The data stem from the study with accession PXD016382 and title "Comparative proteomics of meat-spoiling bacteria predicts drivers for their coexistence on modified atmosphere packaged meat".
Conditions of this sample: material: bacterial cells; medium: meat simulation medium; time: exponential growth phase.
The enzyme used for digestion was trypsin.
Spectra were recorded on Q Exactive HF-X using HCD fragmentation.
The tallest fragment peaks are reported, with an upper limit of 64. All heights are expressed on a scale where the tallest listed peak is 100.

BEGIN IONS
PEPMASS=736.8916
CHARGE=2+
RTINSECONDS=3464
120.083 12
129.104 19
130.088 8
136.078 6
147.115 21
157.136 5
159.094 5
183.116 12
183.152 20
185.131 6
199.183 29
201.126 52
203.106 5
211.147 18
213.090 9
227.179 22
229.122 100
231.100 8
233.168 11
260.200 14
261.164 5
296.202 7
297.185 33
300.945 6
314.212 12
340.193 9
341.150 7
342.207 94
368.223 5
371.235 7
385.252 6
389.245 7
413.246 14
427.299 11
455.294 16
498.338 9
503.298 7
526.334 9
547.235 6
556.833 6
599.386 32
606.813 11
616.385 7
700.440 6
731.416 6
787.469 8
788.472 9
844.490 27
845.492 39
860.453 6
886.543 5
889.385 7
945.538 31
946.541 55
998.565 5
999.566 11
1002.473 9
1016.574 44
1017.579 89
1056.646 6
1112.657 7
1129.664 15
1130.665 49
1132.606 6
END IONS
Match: LFPIINEVYNNH (tentative, 55%); or another sequence or form (tentative, 45%)
Explained peaks:
547.235	y4
1002.473	y8
606.813	y10++
261.164	b2
233.168	a2
120.083	immonium F
136.078	immonium Y